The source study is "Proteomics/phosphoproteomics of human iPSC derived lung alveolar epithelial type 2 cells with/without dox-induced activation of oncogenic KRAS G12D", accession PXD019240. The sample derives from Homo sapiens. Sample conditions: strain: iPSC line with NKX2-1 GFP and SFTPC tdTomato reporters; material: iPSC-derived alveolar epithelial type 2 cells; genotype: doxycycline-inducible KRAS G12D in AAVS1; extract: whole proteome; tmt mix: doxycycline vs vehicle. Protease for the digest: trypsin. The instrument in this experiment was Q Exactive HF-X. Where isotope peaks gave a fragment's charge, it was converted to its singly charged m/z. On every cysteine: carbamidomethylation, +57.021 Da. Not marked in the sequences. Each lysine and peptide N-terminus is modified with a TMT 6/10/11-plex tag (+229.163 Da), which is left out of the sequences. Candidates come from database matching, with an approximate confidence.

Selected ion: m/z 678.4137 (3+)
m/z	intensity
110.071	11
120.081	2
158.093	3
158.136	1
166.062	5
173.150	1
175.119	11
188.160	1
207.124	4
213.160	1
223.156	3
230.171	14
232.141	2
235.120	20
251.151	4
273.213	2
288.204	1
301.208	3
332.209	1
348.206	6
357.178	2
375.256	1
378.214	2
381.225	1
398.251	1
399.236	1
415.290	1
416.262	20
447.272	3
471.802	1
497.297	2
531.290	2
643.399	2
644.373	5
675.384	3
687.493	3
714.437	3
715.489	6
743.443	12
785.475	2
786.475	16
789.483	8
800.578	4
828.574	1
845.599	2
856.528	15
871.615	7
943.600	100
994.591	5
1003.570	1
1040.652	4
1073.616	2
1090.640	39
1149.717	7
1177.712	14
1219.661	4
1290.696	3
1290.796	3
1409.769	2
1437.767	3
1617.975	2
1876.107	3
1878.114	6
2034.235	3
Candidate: AGKLDPHLVLDQLR
Chance of being right: 0.99
Alternatives: nothing close
PTMs: only the fixed ones
Chemical formula: C86[13C]8H159N23[15N]2O24
Matched intensity: 80%
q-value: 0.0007
Precursor neutral mass: 2032.219 Da
Stretches of unproven order: G2-K3
Peaks accounted for: 943.60 b5 | 1090.64 y9 | 235.12 int PH | 416.26 y3 | 856.53 y7 | 230.17 whole tag | 1177.71 b7 | 743.44 y6 | 175.12 y1 | 110.07 imm H | 1149.72 a7 | 348.21 int PHL | 715.49 b3 | 644.37 y5 | 1040.65 b6 | 800.58 a4 | 251.15 int HL | 207.12 int PH-CO | 447.27 int PHLV | 687.49 a3 | 1290.80 b8 | 223.16 int HL-CO | 675.38 int PHLVLD | 158.09 y1-NH3 | 301.21 b1 | 531.29 y4 | 1073.62 y9-NH3 | 1617.98 b11 | 643.40 int GKLD | 273.21 a1 | 497.30 y8 2+ | 357.18 int LDQ | 398.25 y3-H2O | 288.20 y2 | 213.16 int LV | 399.24 y3-NH3 | 415.29 int GK | 828.57 b4